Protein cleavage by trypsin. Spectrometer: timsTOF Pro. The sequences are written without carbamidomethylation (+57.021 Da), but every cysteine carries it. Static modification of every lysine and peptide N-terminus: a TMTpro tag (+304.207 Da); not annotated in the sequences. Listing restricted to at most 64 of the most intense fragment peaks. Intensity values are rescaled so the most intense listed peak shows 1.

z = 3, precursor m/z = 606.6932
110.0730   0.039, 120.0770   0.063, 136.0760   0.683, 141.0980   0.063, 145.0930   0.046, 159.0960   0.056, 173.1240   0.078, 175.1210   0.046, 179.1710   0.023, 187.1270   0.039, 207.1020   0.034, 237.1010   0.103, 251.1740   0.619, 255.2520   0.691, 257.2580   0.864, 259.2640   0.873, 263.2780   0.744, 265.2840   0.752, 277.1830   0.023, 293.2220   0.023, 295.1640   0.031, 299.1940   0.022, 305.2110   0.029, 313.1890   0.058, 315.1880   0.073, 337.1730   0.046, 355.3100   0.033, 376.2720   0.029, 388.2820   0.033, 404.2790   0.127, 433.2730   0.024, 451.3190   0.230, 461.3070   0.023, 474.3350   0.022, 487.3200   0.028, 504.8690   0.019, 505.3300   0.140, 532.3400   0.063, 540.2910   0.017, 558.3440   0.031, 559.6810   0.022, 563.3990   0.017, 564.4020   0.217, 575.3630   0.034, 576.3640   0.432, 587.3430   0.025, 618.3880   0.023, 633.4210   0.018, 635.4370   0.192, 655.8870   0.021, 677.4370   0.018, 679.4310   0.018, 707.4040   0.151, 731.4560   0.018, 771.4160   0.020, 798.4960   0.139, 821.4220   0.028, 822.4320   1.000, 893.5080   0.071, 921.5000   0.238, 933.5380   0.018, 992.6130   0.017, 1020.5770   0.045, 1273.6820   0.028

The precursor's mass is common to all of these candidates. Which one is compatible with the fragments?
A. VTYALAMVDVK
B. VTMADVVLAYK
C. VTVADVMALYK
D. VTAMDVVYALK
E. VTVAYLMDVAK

VTAMDVVYALK, labeled D.

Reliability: confident
Interpreted peaks: 136.0760: immonium Y; 305.2110: tag ion; 404.2790: b1; 451.3190: y1; 487.3200: b2-H2O; 505.3300: b2; 564.4020: y2; 576.3640: b3; 635.4370: y3; 707.4040: b4; 798.4960: y4; 822.4320: b5; 893.5080: a6; 921.5000: b6; 1020.5770: b7